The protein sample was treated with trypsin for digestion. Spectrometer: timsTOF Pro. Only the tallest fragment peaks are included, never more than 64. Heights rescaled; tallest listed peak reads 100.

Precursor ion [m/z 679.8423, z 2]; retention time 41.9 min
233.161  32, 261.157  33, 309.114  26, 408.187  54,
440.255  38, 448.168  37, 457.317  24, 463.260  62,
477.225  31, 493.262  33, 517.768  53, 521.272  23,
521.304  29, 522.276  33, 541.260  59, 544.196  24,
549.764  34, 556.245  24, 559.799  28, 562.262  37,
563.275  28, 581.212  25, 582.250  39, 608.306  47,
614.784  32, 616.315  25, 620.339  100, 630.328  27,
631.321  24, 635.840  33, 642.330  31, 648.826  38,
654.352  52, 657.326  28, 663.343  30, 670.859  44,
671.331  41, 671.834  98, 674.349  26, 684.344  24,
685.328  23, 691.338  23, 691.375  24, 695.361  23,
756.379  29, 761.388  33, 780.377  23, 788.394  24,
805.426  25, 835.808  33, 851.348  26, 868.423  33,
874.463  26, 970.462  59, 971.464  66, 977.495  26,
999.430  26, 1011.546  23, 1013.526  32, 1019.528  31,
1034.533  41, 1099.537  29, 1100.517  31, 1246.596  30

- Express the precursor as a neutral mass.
  1357.670 Da, where the mass equals 2 times (m/z − 1.00728).

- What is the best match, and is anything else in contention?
  LFQTNAYINM(+15.99)K (confidence 0.99)

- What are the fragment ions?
  y3 at 408.187, y4 at 521.272, y5 at 684.344, y8 at 970.462, y9(2+) at 549.764, b2 at 261.157, y5-64 at 620.339, y6-64 at 691.375, y8-17(2+) at 477.225, y9-64(2+) at 517.768, y9-17(2+) at 541.260, y10-17(2+) at 614.784, b6-18 at 657.326, a2 at 233.161, p-17(2+) at 671.331, y8 iso1 at 971.464

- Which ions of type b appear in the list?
  b2.